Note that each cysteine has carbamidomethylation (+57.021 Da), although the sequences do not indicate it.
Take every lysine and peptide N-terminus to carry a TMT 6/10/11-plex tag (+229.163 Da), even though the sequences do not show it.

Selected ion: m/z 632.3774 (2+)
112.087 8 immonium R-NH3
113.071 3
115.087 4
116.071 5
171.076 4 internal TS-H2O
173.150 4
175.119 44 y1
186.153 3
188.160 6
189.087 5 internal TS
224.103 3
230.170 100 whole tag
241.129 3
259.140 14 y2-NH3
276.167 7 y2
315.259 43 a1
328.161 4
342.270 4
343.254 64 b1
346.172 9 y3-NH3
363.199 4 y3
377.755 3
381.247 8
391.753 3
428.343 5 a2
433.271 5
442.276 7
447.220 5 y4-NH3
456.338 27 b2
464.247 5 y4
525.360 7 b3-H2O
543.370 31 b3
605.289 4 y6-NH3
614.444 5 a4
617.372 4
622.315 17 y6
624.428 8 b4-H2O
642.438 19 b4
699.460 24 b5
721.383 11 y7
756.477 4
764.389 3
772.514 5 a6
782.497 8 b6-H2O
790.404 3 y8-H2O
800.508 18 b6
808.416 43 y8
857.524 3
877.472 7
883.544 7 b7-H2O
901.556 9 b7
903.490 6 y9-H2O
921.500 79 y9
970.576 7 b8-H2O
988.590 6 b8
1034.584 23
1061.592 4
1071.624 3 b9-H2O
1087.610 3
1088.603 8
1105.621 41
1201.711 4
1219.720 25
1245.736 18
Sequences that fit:
#1 IISVGTTSTR - 0.99
PTMs: only the fixed ones
Mass error: +0.4 ppm
Cleavages seen: 9 of 9
Protein: S-adenosylmethionine:tRNA ribosyltransferase-isomerase (queA, P65950)
Protein's organism: Staphylococcus aureus
Order not shown by the fragments: none

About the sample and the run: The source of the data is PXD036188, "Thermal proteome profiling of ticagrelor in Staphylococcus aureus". Derived from Staphylococcus aureus. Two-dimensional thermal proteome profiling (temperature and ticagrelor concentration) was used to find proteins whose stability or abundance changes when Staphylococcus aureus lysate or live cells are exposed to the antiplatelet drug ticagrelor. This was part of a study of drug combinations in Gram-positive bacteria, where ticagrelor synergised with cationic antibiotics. Cells or lysate treated with ticagrelor doses, heated across a temperature range; soluble protein collected, processed by modified SP3, trypsin-digested, TMT-labelled, analysed by shotgun LC-MS/MS on a Q Exactive Orbitrap. Sample conditions: tmt mix: ticagrelor doses and temperatures (2D thermal proteome profiling). Digested with trypsin. Instrument for these spectra: Q Exactive.